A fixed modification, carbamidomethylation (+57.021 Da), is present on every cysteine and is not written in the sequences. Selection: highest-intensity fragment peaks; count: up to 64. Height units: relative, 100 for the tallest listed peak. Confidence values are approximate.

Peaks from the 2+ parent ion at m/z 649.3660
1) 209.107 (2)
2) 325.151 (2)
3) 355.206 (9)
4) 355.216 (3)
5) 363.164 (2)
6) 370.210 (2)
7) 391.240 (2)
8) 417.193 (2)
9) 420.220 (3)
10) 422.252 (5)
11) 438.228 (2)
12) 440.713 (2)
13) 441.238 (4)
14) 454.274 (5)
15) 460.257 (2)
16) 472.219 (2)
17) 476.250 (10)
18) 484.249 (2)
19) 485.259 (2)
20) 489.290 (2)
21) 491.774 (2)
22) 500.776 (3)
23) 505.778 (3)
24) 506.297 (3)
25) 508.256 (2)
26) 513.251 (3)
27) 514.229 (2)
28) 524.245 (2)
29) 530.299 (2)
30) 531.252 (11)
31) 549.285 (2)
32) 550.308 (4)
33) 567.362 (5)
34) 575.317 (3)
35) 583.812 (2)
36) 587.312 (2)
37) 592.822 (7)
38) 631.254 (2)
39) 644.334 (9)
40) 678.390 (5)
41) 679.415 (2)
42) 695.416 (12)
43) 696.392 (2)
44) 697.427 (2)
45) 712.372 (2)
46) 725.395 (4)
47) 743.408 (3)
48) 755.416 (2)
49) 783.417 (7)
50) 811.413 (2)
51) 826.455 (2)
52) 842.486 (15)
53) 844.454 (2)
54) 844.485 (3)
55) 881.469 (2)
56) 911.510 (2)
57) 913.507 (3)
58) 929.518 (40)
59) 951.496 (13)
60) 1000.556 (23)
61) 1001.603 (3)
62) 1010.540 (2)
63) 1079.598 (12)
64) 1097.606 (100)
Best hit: LSPASFQIVHAK (confidence 99%)
Mods: none
Formula: C60H96N16O16
Monoisotopic mass: 1296.7190 Da
Share of listed intensity explained: 70%
Bond coverage: 9 of 11
Precursor neutral mass: 1296.717 Da
Fragment annotation: {"y(3)": 355.206, "int(SFQ)": 363.164, "b(5)-H2O": 438.228, "y(4)": 454.274, "int(SFQI)": 476.250, "y(9)-H2O 2+": 491.774, "y(9) 2+": 500.776, "int(PASFQ)": 531.252, "y(5)": 567.362, "y(11)-H2O 2+": 583.812, "y(11) 2+": 592.822, "int(PASFQI)": 644.334, "y(6)-NH3": 678.390, "y(6)": 695.416, "y(7)": 842.486, "b(8)": 844.454, "y(8)-H2O": 911.510, "y(8)": 929.518, "y(9)": 1000.556, "y(10)-H2O": 1079.598, "y(10)": 1097.606}

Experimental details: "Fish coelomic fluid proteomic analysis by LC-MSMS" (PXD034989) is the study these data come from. Proteins were digested with trypsin. Spectra were acquired on timsTOF Pro.